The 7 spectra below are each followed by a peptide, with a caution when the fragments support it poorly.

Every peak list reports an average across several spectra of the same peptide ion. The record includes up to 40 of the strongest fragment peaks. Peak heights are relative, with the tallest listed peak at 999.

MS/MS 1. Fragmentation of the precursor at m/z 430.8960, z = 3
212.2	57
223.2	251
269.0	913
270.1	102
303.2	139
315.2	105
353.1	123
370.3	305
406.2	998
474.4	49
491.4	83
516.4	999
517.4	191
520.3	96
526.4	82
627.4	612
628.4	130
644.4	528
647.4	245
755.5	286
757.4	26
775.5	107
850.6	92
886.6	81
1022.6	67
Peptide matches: {"MHHLQQLLDR": "90%"}
Calculated monoisotopic mass: 1289.6663 Da
Fragment annotation:
b5-H2O++ 315.2
b3 406.2
y4 516.4
y4 iso1 517.4
y5-NH3 627.4
y5-NH3 iso1 628.4
y5 644.4
b5 647.4
y6-NH3 755.5
b6-H2O 757.4
b6 775.5
y8 1022.6

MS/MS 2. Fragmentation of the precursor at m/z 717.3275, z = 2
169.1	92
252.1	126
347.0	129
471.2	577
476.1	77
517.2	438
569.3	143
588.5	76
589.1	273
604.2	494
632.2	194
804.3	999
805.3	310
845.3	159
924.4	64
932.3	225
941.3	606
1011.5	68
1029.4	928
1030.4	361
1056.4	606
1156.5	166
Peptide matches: {"MFVDHSQVDAER": "90%"}
Calculated monoisotopic mass: 1432.6405 Da
Fragment annotation:
y8++ 471.2
b4-NH3 476.1
y10-H2O++ 569.3
y5 589.1
y7 804.3
y7 iso1 805.3
b7 845.3
y8-NH3 924.4
y8 941.3
y9 1056.4

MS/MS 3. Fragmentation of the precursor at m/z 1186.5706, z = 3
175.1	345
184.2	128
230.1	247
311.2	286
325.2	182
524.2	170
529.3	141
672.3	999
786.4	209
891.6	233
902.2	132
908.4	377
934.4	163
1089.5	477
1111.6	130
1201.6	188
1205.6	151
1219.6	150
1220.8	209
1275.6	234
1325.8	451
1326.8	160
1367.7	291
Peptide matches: {"QTIGTGGPPVPLTPDYGAPNVSYADGVFDPHFDR": "60%"}
Fragment annotation:
y1 175.1
b2 230.1
b3-H2O 325.2
y6 786.4
b10 908.4
y9 1089.5
b13-H2O 1201.6
b13 1219.6
y22++ 1220.8
y11 1275.6
y24++ 1325.8

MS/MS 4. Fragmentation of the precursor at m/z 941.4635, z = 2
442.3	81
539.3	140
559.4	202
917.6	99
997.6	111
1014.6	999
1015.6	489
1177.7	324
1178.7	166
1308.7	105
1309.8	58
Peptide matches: {"LGMGTNMYPSSALLGQNK": "90%"}
Calculated monoisotopic mass: 1880.9125 Da
Fragment annotation:
b5-H2O 442.3
y5 559.4
y9 917.6
y10-NH3 997.6
y10 1014.6
y10 iso1 1015.6
y11 1177.7
y11 iso1 1178.7
y12 1308.7
y12 iso1 1309.8

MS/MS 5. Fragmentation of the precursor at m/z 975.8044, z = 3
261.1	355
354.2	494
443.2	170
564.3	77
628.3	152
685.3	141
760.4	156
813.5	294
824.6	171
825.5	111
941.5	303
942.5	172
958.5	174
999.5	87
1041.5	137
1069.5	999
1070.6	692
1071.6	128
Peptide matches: {"QPPHAGGGQQQPPDGPPAQQQPQQPIQN": "60%"}
Fragment annotation:
y2 261.1
b4-NH3 443.2
b7-NH3 628.3
b8-NH3 685.3
b9-NH3 813.5
y7 824.6
y7 iso1 825.5
b10-NH3 941.5
b10-NH3 iso1 942.5
b10 958.5
b11-NH3 1069.5
b11-NH3 iso1 1070.6

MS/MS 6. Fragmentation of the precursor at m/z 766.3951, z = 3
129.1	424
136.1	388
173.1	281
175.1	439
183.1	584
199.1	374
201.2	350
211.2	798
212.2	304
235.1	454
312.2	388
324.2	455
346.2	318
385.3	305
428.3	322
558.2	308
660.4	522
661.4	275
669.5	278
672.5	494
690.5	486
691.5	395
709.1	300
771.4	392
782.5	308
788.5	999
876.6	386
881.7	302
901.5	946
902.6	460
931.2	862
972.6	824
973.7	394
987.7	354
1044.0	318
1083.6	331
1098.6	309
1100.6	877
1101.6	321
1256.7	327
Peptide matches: {"LPLLSEEVC(cam)GVQALQNFSHR": "99%"}
Calculated monoisotopic mass: 2296.1634 Da
Fragment annotation:
y1 175.1
a2 183.1
b2 211.2
y2 312.2
b3 324.2
y5 660.4
y5 iso1 661.4
y12++ 709.1
b7 782.5
y6 788.5
b16++ 876.6
b8 881.7
y7 901.5
y7 iso1 902.6
y16++ 931.2
y8 972.6
y8 iso1 973.7
y17++ 987.7
y18++ 1044.0
b10 1098.6
y9 1100.6
y9 iso1 1101.6
y11 1256.7

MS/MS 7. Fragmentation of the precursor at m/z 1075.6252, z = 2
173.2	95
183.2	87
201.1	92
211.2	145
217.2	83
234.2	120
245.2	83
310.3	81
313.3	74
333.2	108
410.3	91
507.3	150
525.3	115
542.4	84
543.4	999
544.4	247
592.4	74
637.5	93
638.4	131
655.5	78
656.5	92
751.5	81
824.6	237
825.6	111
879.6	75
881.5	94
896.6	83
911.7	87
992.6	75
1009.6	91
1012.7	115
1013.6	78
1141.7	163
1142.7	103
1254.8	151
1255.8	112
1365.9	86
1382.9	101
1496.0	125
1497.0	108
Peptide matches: {"LGGLNSLLQIETSPAIPLVSK": "99%"}
Calculated monoisotopic mass: 2149.2358 Da
Fragment annotation:
b3-NH3 211.2
y2-NH3 217.2
y2 234.2
a4 313.3
y3 333.2
b6-NH3 or y5-H2O 525.3
b6 542.4
y5 543.4
y5 iso1 544.4
b7-H2O 637.5
b7-NH3 or y6-H2O 638.4
b7 655.5
y6 656.5
b8-NH3 751.5
y8 824.6
y8 iso1 825.6
b9-NH3 879.6
b9 896.6
y9 911.7
b10-NH3 992.6
b10 1009.6
y10 1012.7
y10 iso1 1013.6
y11 1141.7
y11 iso1 1142.7
y12 1254.8
y12 iso1 1255.8
y13-NH3 1365.9
y13 1382.9
y14 1496.0
y14 iso1 1497.0

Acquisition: The sample comes from Zea mays. Ions fragmented via HCD. Fragment tolerance: 0.5 m/z.